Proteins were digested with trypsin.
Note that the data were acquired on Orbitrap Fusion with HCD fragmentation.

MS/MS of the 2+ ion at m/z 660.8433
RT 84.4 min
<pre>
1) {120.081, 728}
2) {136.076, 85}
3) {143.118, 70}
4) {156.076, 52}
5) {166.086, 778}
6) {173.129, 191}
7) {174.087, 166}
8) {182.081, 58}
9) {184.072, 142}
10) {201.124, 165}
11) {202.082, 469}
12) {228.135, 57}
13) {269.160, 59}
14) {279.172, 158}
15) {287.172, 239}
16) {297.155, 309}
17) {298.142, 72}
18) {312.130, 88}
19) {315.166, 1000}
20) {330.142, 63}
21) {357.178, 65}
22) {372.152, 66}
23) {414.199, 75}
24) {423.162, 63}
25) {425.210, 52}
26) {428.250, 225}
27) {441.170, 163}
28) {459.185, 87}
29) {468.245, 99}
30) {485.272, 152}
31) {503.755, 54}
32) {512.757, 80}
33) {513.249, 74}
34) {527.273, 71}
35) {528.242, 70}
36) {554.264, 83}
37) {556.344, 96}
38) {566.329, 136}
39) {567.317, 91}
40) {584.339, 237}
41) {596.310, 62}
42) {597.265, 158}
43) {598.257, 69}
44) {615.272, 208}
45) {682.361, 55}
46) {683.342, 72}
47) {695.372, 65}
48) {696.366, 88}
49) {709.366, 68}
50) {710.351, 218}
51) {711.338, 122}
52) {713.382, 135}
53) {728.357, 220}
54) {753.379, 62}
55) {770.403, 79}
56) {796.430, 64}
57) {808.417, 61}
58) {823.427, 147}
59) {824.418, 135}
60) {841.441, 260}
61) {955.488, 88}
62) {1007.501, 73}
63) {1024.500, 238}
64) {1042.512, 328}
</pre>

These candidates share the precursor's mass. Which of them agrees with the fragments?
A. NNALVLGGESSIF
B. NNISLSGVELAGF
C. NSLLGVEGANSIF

C, that is, NSLLGVEGANSIF.

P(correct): 99%
Fragment assignments: imm(F) = 120.081, y1 = 166.086, int SL-CO = 173.129, a2 = 174.087, b2-H2O = 184.072, int SL = 201.124, b2 = 202.082, y2 = 279.172, a3 = 287.172, b3-H2O = 297.155, b3-NH3 = 298.142, b3 = 315.166, int GANS = 330.142, int VEGA = 357.178, int EGAN = 372.152, b4 = 428.250, b5-NH3 = 468.245, b5 = 485.272, a6 = 556.344, b6-H2O = 566.329, b6-NH3 = 567.317, b6 = 584.339, b7-H2O = 695.372, b7 = 713.382, b8-NH3 = 753.379, b8 = 770.403, b9-H2O = 823.427, b9-NH3 = 824.418, b9 = 841.441, b10 = 955.488, b11-H2O = 1024.500, b11 = 1042.512